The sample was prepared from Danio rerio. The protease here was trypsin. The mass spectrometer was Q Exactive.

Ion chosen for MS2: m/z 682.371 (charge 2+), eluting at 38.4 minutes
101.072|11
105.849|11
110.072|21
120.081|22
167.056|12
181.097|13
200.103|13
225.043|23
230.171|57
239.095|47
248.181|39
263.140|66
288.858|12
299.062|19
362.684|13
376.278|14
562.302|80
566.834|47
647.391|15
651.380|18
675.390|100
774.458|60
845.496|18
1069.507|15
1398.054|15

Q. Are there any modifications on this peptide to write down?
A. Yes, the following: a TMT 6/10/11-plex tag on the N-terminus.

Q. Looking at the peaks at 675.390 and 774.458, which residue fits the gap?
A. The gap amounts to 99.068; the matching residue is valine (V) at residue mass 99.068.

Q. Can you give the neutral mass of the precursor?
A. 1362.727 Da, the result of (m/z minus 1.00728) times 2.

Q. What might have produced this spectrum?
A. (tmt)-STGSIVAQQPF
Est. probability: 99%

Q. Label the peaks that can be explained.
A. b5 (675.390) | b4 (562.302) | y2 (263.140) | b6 (774.458) | tag ion (230.171) | imm(F) (120.081) | b7 (845.496) | a5 (647.391) | int AQ (200.103) | imm(Q) (101.072)

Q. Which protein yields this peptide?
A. Delta-1-pyrroline-5-carboxylate dehydrogenase, mitochondrial (aldh4a1, Q7SY23), residues 503 to 513.

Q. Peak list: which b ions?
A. b4, b5, b6 and b7.